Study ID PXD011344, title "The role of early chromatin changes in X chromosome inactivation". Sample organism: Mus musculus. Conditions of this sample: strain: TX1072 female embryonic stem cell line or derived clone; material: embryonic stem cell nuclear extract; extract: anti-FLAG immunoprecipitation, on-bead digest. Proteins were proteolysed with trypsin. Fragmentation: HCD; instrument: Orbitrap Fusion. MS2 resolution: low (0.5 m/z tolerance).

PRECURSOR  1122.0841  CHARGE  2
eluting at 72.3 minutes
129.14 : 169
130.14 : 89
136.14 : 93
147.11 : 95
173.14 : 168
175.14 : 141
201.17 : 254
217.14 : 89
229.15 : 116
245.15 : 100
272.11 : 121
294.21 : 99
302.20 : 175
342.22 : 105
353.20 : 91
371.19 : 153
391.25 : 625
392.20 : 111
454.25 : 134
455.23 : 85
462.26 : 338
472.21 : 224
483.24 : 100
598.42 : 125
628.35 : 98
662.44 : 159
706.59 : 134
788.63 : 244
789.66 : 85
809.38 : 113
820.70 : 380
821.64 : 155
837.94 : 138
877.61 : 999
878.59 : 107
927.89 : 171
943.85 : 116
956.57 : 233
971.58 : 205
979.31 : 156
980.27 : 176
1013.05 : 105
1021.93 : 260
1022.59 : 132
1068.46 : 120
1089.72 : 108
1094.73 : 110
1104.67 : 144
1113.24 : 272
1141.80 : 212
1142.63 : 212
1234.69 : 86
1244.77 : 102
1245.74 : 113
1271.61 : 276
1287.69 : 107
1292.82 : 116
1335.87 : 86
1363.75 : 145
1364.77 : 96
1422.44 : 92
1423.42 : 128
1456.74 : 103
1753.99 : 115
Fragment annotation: 129.14 is y1-H2O | 147.11 is y1 | 173.14 is a2 | 201.17 is b2 | 294.21 is y2 | 302.20 is b3 | 371.19 is b4-H2O | 391.25 is y3 | 392.20 is y3 13C | 462.26 is y4 | 472.21 is b5-H2O | 662.44 is y6 | 809.38 is y7 | 877.61 is y16^2 | 956.57 is y8 | 971.58 is y18^2 | 1113.24 is prec-H2O^2 | 1142.63 is y10 | 1271.61 is y11 | 1287.69 is b13 | 1456.74 is y13 | 1753.99 is y16
Shortlist:
1. SITSTPLSGKESVFFAEAPFK [99%]
Modified residues: none; Elemental formula: C104H159N23O32; Calculated mass: 2242.1522 Da; Precursor mass error: +0.7 ppm; Intensity explained: 49%; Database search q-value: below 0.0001; Protein match: Ankycorbin (Rai14, Q9EP71); Protein positions: 293-313; Residues whose order the peaks leave open: S1-I2, S4-T5, P6-S8, G9-K10, S12-V13, A16-E17